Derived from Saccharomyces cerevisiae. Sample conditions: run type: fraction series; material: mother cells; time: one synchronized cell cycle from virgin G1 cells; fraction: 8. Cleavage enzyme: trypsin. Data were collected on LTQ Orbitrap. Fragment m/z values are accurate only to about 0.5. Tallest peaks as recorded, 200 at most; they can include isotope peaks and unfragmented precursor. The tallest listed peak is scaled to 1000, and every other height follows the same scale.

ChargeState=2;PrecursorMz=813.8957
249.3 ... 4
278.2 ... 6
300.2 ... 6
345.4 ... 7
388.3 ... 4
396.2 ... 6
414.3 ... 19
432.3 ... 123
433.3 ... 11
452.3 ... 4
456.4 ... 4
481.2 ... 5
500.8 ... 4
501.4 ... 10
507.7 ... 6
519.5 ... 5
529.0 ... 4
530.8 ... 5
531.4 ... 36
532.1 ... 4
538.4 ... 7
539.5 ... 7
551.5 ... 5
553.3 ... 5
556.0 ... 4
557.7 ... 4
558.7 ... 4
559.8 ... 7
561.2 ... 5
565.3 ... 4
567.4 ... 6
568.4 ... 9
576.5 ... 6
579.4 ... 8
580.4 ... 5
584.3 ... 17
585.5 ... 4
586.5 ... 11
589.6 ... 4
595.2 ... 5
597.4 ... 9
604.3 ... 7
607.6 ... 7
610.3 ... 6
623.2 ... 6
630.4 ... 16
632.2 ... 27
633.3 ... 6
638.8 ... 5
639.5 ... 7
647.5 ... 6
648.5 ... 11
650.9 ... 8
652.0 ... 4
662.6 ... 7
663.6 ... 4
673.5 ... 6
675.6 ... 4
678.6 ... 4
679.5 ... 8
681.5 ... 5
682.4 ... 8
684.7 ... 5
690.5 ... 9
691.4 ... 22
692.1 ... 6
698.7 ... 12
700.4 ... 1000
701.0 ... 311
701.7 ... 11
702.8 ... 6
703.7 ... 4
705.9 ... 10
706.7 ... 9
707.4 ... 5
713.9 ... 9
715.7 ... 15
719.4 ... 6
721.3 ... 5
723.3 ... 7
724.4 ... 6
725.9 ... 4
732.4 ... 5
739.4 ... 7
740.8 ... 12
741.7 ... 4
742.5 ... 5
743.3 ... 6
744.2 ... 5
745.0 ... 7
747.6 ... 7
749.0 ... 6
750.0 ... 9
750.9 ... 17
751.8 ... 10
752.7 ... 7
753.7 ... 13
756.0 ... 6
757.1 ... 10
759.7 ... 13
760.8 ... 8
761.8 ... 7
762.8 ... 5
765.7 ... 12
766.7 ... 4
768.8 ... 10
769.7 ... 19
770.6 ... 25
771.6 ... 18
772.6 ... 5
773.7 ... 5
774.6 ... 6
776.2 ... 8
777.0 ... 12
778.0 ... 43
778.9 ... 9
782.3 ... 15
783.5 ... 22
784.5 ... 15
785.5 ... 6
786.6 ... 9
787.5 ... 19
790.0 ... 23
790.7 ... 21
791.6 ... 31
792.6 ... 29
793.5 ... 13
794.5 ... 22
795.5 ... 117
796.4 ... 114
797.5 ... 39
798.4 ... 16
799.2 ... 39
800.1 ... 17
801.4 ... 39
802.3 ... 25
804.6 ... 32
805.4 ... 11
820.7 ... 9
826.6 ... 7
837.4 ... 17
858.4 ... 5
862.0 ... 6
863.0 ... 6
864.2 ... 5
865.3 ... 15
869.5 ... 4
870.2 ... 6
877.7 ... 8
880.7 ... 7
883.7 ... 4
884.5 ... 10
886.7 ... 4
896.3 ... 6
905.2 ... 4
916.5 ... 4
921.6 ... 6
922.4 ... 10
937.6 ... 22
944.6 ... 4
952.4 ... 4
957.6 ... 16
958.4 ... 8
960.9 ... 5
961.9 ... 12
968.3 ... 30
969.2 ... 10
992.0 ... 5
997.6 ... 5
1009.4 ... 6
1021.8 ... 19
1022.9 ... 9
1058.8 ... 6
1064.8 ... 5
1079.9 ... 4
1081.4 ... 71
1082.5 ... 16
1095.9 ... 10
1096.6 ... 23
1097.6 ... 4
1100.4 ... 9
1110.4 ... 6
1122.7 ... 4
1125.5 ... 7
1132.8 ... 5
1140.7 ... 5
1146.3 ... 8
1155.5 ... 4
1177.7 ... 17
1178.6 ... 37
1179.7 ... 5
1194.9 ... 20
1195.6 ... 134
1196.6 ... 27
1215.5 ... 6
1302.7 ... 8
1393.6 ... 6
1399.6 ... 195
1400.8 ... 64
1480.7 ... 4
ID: NIPSDYFC[Carbamidomethyl]VVPTSK
ID confidence: confident
Mods: carbamidomethylation on C8
Molecular formula: C73H111N17O23S
Calculated monoisotopic mass: 1625.7759 Da
Share of listed intensity explained: 42%
Bond coverage: 4 of 13
Source protein: Putative 6-phosphofructo-2-kinase/fructose-2,6-bisphosphatase YLR345W (YLR345W, Q06137)
Residues: 128-141
Order not fixed by the main ion series: N1-I2, P3-Y6, F7-V9, P11-K14
Annotated peaks: y12++ 700.4, y12 1399.6, b10 1195.6, y4 432.3, y12 iso1 1400.8, b10-NH3 1178.6, y5 531.4, b10 iso1 1196.6, b9 1096.6, y12-H2O++ 691.4, y8 937.6, y4 iso1 433.3, b10-NH3 iso1 1179.7, b9 iso1 1097.6